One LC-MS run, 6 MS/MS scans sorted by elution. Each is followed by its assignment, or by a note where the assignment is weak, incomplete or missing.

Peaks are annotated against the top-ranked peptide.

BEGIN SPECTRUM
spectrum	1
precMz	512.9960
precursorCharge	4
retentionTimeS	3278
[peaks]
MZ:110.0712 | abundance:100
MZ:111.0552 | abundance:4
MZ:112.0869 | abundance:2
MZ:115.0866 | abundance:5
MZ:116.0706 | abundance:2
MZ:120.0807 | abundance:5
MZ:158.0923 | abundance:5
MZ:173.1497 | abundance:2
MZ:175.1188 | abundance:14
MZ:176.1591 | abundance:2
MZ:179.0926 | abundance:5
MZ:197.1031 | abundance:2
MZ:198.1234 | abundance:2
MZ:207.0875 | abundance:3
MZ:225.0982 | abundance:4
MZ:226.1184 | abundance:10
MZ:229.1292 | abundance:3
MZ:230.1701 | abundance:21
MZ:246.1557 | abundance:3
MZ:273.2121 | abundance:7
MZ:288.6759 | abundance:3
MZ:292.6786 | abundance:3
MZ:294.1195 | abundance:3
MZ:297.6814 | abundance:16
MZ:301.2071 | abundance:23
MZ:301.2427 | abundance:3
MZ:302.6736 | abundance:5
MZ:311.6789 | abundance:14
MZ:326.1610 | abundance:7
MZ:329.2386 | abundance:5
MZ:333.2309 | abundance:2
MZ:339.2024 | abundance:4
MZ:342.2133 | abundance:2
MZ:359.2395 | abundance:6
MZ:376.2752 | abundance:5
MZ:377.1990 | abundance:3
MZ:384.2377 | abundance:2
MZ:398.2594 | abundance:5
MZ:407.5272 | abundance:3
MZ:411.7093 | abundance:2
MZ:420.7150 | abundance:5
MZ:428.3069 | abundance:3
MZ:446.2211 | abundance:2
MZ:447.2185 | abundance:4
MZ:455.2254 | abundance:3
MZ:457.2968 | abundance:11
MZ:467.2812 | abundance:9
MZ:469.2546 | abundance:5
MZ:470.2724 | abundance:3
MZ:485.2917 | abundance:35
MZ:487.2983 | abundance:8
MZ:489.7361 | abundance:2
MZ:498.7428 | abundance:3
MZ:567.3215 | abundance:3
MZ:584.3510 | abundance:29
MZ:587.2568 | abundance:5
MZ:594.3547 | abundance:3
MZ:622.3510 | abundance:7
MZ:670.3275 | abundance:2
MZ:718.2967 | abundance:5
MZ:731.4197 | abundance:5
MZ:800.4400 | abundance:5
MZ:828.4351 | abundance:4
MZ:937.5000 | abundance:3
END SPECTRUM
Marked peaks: imm H (110.0712), imm R-NH3 (112.0869), imm F (120.0807), y1-NH3 (158.0923), y1 (175.1188), internal SH-CO (197.1031), internal PQ-CO (198.1234), internal SH-H2O (207.0875), internal SH (225.0982), internal PQ (226.1184), y2-NH3 (229.1292), whole tag (230.1701), y2 (246.1557), a1 (273.2121), y5^2 (292.6786), b1 (301.2071), b4-H2O^2 (302.6736), b4^2 (311.6789), internal PQL (339.2024), y3-NH3 (342.2133), y3 (359.2395), b5^2 (377.1990), b2 (398.2594), b6-H2O^2 (411.7093), b6^2 (420.7150), b7-H2O^2 (455.2254), a3 (457.2968), b3-H2O (467.2812), y8-H3PO4^2 (469.2546), y4-NH3 (470.2724), b3 (485.2917), y4 (487.2983), b8-H2O^2 (498.7428), y5-NH3 (567.3215), y5 (584.3510), a4 (594.3547), b4 (622.3510), y6 (731.4197), y7-H3PO4 (800.4400), y8-H3PO4 (937.5000)
Ranked matches:
  [TMT6plex]-APSHMSSSHS[Phospho]FPQLAR - 0.75
  [TMT6plex]-APSHMSS[Phospho]SHSFPQLAR - 0.10
  [TMT6plex]-APSHMS[Phospho]SSHSFPQLAR - 0.10

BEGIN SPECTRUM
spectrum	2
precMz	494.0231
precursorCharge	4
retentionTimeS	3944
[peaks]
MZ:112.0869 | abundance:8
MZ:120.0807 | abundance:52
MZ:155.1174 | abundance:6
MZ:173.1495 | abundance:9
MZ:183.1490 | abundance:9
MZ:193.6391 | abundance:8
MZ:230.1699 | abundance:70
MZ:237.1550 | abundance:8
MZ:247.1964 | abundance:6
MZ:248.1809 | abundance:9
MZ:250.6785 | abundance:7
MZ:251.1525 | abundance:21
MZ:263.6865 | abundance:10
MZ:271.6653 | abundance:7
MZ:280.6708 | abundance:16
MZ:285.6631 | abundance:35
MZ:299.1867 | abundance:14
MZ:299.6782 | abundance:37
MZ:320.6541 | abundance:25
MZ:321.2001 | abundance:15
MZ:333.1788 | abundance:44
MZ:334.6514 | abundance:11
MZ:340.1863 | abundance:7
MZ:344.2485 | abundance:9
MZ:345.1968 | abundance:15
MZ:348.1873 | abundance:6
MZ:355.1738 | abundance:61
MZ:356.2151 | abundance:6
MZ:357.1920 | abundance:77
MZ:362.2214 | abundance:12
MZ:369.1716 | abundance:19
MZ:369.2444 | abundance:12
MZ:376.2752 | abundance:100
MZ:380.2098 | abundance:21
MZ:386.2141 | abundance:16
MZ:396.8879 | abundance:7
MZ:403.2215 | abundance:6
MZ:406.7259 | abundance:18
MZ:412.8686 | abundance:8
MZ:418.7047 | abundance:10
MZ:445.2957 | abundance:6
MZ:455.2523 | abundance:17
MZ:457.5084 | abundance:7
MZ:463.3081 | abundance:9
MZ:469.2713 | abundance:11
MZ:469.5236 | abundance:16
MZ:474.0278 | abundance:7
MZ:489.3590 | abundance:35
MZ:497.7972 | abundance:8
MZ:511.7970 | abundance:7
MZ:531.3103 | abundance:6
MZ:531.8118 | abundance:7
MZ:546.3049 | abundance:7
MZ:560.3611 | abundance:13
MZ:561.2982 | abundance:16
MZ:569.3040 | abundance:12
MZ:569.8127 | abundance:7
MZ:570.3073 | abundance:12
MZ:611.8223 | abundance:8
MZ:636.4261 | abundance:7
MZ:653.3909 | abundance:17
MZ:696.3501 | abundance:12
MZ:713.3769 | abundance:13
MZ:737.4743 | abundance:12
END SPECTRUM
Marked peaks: imm R-NH3 (112.0869), imm F (120.0807), whole tag (230.1699), b2^2 (251.1525), b3-H3PO4^2 (285.6631), b3^2 (334.6514), b1 (345.1968), y4^2 (369.2444), y1 (376.2752), b8^3 (412.8686), parent-H3PO4^4 (469.5236), y2 (489.3590), internal PSRLD (569.3040), b8-H3PO4^2 (569.8127), y3 (636.4261), y9^2 (653.3909), y4 (737.4743)
Ranked matches:
  [TMT6plex]-DRS[Phospho]PSRLDTFLK[TMT6plex] - 0.99
Explained intensity: 39%

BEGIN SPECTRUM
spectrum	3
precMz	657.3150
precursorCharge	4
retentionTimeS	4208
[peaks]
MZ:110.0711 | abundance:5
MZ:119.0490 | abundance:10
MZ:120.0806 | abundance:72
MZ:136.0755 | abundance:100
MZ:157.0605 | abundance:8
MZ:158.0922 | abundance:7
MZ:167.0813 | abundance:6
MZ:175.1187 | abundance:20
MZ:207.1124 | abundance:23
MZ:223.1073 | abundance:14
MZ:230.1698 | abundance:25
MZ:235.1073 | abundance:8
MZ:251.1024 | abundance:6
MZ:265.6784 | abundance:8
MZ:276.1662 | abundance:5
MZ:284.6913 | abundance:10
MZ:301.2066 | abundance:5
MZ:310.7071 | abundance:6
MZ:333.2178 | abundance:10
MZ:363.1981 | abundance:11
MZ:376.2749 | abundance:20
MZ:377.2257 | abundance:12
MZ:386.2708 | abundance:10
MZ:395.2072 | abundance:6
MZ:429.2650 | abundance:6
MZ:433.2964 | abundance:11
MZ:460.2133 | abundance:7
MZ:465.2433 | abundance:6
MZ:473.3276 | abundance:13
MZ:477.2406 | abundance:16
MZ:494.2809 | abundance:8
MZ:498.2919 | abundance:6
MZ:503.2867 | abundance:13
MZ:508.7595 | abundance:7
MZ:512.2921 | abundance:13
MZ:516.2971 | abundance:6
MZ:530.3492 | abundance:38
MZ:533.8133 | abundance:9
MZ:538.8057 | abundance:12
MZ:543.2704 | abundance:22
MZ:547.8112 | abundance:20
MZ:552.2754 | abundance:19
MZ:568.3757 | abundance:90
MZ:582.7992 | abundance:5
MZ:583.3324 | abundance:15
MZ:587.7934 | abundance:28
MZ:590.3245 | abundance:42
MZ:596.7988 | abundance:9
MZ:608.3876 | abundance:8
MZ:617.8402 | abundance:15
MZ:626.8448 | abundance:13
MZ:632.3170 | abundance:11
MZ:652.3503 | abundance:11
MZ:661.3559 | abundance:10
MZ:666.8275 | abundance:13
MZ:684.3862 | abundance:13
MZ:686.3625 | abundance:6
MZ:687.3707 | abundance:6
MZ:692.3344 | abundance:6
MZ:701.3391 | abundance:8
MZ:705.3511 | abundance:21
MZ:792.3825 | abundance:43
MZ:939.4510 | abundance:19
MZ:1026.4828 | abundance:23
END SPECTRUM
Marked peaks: imm F (120.0806), imm Y (136.0755), y1-NH3 (158.0922), y1 (175.1187), internal SF-CO (207.1124), internal SY-CO (223.1073), whole tag (230.1698), internal SF (235.1073), internal SY (251.1024), y2 (276.1662), b3-H3PO4^2 (284.6913), b4-H3PO4^2 (333.2178), y3 (363.1981), b1 (386.2708), y4-NH3 (460.2133), b6-H2O^2 (465.2433), y4 (477.2406), b7-H2O^2 (508.7595), b8-H3PO4^2 (512.2921), b9-H3PO4^2 (547.8112), b8-H2O^2 (552.2754), b3-H3PO4 (568.3757), b10-H3PO4^2 (583.3324), b9-H2O^2 (587.7934), y5 (590.3245), b9^2 (596.7988), b11-H3PO4^2 (626.8448), b10^2 (632.3170), b11-H2O^2 (666.8275), y6 (705.3511), y7 (792.3825), y8 (939.4510), y9 (1026.4828)
Ranked matches:
  [TMT6plex]-RLS[Phospho]PPSSSAASSYSFSDLNSTR - 0.98
Explained intensity: 70%

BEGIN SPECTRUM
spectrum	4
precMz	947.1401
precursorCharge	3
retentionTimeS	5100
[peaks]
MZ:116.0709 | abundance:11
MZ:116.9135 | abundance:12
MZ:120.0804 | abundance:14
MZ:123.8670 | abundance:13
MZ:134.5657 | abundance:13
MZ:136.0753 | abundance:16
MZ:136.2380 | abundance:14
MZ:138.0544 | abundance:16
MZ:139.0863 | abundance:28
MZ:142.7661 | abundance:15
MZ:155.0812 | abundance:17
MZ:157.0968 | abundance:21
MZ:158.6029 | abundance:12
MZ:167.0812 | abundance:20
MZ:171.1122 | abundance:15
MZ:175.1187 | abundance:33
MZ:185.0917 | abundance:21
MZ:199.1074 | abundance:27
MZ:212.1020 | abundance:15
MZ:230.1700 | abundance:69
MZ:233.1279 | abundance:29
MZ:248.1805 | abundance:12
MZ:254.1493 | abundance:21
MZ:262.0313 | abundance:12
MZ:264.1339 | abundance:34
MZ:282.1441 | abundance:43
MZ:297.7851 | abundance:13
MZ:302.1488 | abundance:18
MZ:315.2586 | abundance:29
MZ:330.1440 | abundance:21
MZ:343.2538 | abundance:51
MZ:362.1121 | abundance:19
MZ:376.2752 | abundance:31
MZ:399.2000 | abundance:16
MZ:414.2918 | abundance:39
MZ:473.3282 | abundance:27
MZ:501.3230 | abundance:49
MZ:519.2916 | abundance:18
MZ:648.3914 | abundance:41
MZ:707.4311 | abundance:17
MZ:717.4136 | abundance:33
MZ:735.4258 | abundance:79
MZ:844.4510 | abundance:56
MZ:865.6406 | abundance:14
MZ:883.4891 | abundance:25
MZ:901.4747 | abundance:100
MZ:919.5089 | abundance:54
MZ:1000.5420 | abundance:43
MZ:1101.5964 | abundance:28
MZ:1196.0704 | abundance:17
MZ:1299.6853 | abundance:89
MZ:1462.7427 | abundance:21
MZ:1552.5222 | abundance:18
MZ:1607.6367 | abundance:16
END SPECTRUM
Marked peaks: imm F (120.0804), imm Y (136.0753), internal GP (155.0812), internal VG (157.0968), internal SP-H2O (167.0812), internal GL (171.1122), y1 (175.1187), internal SP (185.0917), internal PT (199.1074), whole tag (230.1700), internal VGP (254.1493), internal PSP-H2O (264.1339), internal PSP (282.1441), a1 (315.2586), b1 (343.2538), internal PPS[Phospho] (362.1121), b2 (414.2918), a3 (473.3282), b3 (501.3230), y5 (519.2916), b4 (648.3914), a5 (707.4311), b5-H2O (717.4136), b5 (735.4258), y8 (844.4510), y9 (901.4747), b7 (919.5089), y10 (1000.5420), y11 (1101.5964), y13 (1299.6853), y14 (1462.7427)
Ranked matches:
  [TMT6plex]-LASFSPSPPS[Phospho]PYPTTVGPVESSGLR - 0.90
  [TMT6plex]-LASFSPSPPSPY[Phospho]PTTVGPVESSGLR - 0.05
Explained intensity: 75%

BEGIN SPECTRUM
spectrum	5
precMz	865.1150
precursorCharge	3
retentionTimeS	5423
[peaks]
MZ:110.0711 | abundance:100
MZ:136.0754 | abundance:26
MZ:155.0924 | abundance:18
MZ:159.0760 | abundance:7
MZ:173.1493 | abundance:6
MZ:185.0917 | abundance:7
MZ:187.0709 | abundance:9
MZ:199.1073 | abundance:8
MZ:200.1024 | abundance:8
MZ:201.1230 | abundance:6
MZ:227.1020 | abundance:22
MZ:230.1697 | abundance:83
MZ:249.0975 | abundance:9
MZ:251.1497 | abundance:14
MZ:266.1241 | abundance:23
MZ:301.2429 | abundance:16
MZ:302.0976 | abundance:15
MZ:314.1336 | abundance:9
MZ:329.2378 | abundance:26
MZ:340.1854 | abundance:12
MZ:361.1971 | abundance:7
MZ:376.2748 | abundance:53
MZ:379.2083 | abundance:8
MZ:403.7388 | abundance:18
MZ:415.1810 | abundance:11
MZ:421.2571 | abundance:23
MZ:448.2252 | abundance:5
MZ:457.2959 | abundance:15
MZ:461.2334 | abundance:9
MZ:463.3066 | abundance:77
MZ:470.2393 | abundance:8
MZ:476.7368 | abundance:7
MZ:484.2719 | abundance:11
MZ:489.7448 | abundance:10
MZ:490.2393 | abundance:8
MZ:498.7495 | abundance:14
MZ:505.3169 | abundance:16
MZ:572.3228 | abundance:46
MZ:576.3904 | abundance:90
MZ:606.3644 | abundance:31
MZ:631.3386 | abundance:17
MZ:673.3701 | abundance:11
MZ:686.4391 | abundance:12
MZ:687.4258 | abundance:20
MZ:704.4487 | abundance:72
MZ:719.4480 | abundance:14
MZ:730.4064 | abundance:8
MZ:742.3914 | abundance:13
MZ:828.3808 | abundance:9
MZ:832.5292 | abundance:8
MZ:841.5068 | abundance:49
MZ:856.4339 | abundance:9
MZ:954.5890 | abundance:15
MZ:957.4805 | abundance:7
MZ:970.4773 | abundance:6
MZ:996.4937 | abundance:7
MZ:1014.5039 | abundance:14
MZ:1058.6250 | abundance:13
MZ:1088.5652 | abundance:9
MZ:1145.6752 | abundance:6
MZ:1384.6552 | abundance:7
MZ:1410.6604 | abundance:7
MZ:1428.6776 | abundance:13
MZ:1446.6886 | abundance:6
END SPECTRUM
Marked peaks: imm H (110.0711), internal TG (159.0760), internal GE (187.0709), internal LS (201.1230), whole tag (230.1697), internal IH (251.1497), internal HQ (266.1241), a1 (301.2429), internal GED (302.0976), b1 (329.2378), y1 (376.2748), internal IHQ (379.2083), internal LGED (415.1810), y5^2 (421.2571), b2 (457.2959), y2 (463.3066), b3 (572.3228), y3 (576.3904), b4 (673.3701), y4-H2O (686.4391), y4-NH3 (687.4258), y4 (704.4487), b5-H3PO4 (742.3914), y5 (841.5068), b6-H3PO4 (856.4339), y6 (954.5890), b7-H3PO4 (957.4805), b8-H3PO4 (1014.5039), b12-H3PO4 (1428.6776)
Ranked matches:
  [TMT6plex]-VQDTS[Phospho]NTGLGEDIIHQLSK[TMT6plex] - 0.75
  [TMT6plex]-VQDTSNT[Phospho]GLGEDIIHQLSK[TMT6plex] - 0.20

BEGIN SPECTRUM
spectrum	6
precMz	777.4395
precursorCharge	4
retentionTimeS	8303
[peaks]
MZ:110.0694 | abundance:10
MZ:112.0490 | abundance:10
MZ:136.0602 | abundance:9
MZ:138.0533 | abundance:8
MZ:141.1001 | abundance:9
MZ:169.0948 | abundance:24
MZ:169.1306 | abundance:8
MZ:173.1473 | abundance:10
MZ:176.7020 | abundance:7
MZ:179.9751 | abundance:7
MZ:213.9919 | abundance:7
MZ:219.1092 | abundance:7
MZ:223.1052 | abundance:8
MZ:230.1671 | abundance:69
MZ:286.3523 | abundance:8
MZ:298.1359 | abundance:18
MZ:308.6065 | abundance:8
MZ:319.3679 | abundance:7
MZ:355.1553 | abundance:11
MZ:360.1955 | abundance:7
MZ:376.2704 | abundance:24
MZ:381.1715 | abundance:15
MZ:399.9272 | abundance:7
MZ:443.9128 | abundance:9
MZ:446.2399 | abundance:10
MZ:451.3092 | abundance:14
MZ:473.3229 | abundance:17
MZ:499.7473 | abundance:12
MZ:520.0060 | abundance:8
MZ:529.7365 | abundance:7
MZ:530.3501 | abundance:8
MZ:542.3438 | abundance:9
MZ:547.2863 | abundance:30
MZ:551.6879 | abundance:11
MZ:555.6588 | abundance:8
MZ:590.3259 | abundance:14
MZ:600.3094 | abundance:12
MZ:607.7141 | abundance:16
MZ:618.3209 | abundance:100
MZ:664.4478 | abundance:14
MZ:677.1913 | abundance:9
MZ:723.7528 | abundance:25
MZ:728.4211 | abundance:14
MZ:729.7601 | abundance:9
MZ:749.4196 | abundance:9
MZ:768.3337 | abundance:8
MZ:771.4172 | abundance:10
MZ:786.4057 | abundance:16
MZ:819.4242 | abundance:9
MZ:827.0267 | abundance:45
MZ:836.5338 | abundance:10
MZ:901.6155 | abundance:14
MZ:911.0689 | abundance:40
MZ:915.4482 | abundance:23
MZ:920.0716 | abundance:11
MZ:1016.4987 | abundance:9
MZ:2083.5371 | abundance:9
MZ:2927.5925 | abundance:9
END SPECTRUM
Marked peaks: internal AP-CO (141.1001), internal AP (169.0948), whole tag (230.1671), internal PAE (298.1359), y1 (376.2704), b2 (446.2399), y4^2 (451.3092), b3 (547.2863), a4 (590.3259), b4-H2O (600.3094), b4 (618.3209), y6-H3PO4^2 (664.4478), b6 (786.4057), y9-H3PO4^2 (827.0267), y4 (901.6155), y11-H3PO4^2 (911.0689), b7 (915.4482), b8 (1016.4987)
Ranked matches:
  [TMT6plex]-SETAPAETATPAPVEK[TMT6plex]S[Phospho]PAK[TMT6plex]K[TMT6plex] - 0.99
Explained intensity: 55%

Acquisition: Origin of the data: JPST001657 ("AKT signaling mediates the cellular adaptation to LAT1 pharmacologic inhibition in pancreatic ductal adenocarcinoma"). Sampled organism(s): Homo sapiens. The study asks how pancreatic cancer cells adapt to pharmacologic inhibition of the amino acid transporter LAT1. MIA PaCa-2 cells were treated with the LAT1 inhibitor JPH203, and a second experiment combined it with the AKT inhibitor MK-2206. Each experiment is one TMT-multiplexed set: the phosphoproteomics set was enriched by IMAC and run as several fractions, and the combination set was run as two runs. The digesting enzyme was trypsin. MS instrument: Q Exactive.